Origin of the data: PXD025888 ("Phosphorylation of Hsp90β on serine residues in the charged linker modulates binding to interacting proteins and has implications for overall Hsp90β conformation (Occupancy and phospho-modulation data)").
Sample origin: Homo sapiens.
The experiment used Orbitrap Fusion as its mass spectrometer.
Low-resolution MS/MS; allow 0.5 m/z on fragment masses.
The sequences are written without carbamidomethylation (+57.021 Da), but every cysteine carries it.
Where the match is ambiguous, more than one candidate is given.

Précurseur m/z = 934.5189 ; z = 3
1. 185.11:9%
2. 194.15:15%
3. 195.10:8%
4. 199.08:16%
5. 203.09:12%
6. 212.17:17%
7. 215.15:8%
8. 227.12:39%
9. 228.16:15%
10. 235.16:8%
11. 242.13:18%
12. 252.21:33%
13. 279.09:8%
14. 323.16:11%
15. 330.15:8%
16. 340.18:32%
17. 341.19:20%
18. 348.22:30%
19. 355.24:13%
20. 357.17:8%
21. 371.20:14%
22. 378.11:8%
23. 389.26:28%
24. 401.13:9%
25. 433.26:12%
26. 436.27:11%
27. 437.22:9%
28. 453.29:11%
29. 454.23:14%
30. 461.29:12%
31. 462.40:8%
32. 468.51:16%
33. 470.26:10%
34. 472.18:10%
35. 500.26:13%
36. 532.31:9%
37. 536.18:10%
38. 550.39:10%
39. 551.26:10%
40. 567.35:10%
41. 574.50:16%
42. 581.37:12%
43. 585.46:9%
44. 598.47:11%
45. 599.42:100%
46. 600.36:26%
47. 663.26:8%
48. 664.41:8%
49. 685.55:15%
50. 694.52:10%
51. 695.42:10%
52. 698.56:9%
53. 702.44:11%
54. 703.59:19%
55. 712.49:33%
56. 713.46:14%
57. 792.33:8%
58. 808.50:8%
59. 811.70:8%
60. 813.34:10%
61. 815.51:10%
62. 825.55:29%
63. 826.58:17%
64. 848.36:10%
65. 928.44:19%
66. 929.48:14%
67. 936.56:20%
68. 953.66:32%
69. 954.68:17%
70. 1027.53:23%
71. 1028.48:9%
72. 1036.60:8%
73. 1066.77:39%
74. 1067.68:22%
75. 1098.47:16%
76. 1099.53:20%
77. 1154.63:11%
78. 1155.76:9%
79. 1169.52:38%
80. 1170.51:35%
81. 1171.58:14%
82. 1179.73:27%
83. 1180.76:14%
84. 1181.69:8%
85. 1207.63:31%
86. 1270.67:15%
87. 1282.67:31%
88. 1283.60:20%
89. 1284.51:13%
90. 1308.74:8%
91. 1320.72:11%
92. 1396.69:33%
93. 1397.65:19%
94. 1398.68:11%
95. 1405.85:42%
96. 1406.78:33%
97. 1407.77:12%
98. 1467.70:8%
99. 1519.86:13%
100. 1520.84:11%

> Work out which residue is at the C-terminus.
Residue: lysine (K).

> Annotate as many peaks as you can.
252.21 y2+; 389.26 y3+; 599.42 y5+; 712.49 y6+; 357.17 y6++; 825.55 y7+; 953.66 y8+; 1066.77 y9+; 1179.73 y10+; 1308.74 y11+; 1405.85 y12+; 703.59 y12++; 1519.86 y13+; 194.15 b2+; 323.16 b3+; 436.27 b4+; 551.26 b5+; 813.34 b7+; 928.44 b8+; 1027.53 b9+; 1098.47 b10+; 1169.52 b11+; 585.46 b11++; 1282.67 b12+; 1396.69 b13+; 1207.63 b22++; 235.16 y2-NH3+; 371.20 y3-H2O+; 581.37 y5-H2O+; 936.56 y8-NH3+; 1036.60 b19-H2O++; 694.52 y12-H2O++ or y6-H2O+; 600.36 y5+ 13C; 713.46 y6+ 13C; 826.58 y7+ 13C; 954.68 y8+ 13C; 1028.48 b9+ 13C; 1067.68 y9+ 13C; 1170.51 b11+ 13C; 1180.76 y10+ 13C; 1283.60 b12+ 13C; 1397.65 b13+ 13C; 1406.78 y12+ 13C; 1520.84 y13+ 13C

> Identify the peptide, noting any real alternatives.
1. GK(+8.01)EIDFDDVAAINPELLQLLPLHPK(+8.01): 99%

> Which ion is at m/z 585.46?
m/z 585.46 is assigned as b11++, that is, the first 11 residues (GKEIDFDDVAA), charge 2+.

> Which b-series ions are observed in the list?
b2, b3, b4, b5, b7, b8, b9, b10, b11, b12, b13 and b22.

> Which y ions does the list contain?
y2, y3, y5, y6, y7, y8, y9, y10, y11, y12 and y13.

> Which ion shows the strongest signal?
m/z 599.42 is assigned as y5+, that is, the last 5 residues (PLHPK), charge 1+.